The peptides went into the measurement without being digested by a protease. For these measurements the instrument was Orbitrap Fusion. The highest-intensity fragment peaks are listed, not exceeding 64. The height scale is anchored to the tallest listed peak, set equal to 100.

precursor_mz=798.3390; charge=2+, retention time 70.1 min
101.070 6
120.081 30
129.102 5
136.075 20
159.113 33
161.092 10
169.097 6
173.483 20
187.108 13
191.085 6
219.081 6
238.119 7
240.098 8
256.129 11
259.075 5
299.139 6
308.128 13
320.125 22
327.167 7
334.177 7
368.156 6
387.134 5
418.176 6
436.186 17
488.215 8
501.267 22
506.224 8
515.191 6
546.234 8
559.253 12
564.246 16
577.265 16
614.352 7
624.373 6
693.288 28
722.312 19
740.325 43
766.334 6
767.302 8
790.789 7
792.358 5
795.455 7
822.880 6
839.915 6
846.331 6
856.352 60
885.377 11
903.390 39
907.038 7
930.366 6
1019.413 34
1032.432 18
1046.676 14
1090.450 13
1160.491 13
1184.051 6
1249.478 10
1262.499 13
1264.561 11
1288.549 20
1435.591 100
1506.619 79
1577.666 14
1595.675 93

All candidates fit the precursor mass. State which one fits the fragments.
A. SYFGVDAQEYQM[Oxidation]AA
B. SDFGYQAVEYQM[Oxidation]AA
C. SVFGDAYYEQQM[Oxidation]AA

Result: C, SVFGDAYYEQQM[Oxidation]AA.

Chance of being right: 0.99
Ions assigned: y(2) (161.092), y(3) (308.128), y(4) (436.186), y(5) (564.246), y(6) (693.288), y(7) (856.352), y(8) (1019.413), y(9) (1090.450), y(11) (1262.499), b(2) (187.108), b(3) (334.177), b(5) (506.224), b(6) (577.265), b(7) (740.325), b(8) (903.390), b(9) (1032.432), b(10) (1160.491), b(11) (1288.549), b(12) (1435.591), b(13) (1506.619), y(4)-H2O (418.176), y(7)-CH4SO (792.358), b(2)-H2O (169.097), b(5)-H2O (488.215), b(6)-H2O (559.253), b(7)-H2O (722.312), b(8)-H2O (885.377), a(2) (159.113), precursor-CH4SO^2 (766.334), precursor (1595.675), int. M[Oxidation]A-CO (191.085), int. M[Oxidation]A (219.081), int. FGD (320.125), Q immonium (101.070), F immonium (120.081), Y immonium (136.075)